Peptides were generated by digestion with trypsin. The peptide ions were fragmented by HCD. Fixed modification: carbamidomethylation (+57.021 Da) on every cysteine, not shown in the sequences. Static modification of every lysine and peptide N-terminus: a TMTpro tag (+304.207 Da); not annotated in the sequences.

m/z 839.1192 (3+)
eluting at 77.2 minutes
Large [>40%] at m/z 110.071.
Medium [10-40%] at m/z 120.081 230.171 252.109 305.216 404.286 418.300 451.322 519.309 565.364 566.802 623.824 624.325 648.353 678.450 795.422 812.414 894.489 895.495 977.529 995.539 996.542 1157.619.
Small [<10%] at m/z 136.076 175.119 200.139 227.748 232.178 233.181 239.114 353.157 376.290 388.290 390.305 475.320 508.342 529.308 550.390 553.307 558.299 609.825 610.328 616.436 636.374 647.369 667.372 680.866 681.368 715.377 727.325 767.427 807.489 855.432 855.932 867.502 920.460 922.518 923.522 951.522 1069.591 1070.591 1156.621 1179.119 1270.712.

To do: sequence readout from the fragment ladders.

The precursor, m/z 839.1192 with charge state 3+, has neutral mass 2514.336 Da.

y ions, from the C-terminus, starting at water plus a proton (19.018):
y1 451.322: +432.304 = K(+304.21)
y2 565.364: +114.042 = N
y3 678.450: +113.086 = L/I
y4 807.489: +129.039 = E
y5 922.518: +115.029 = D
y6 1069.591: +147.073 = F
y7 1156.621: +87.030 = S
From the final y ion to the full peptide (MH+): 1358.72 = a gap (residues unknown)

b ions: N-terminus first, starting mass one proton (1.007):
b1 404.286: +403.279 = V with the terminal +304.21
b2 519.309: +115.023 = D
b3 648.353: +129.044 = E
b4 795.422: +147.069 = F
b5 894.489: +99.067 = V
b6 995.539: +101.050 = T

The complement of y 1156.621 lies 364.19 from b 995.539: a gap (residues unknown)

Reading, N- to C-terminus: VDEFVT(364.19 Da)SFDELNK (unresolved stretches are given as masses). L = Leu or Ile.

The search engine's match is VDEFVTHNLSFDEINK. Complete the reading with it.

364.19: HNL, 364.186 by calculation
Its calculated mass is 2514.325 Da, and the precursor gives 2514.336.

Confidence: almost certain, 99%
Fragment ions: imm. H = 110.07, imm. F = 120.08, int. TH = 239.11, int. HN = 252.11, cleaved tag = 305.22, int. THN = 353.16, a1 = 376.29, b1 = 404.29, y1 = 451.32, b2 = 519.31, y2 = 565.36, b7++ = 566.80, b8++ = 623.82, b3 = 648.35, y3 = 678.45, a4 = 767.43, b4 = 795.42, y4 = 807.49, b5 = 894.49, y5 = 922.52, y5 iso1 = 923.52, b6-H2O = 977.53, b6 = 995.54, b6 iso1 = 996.54, y6 = 1069.59, y6 iso1 = 1070.59, y7 = 1156.62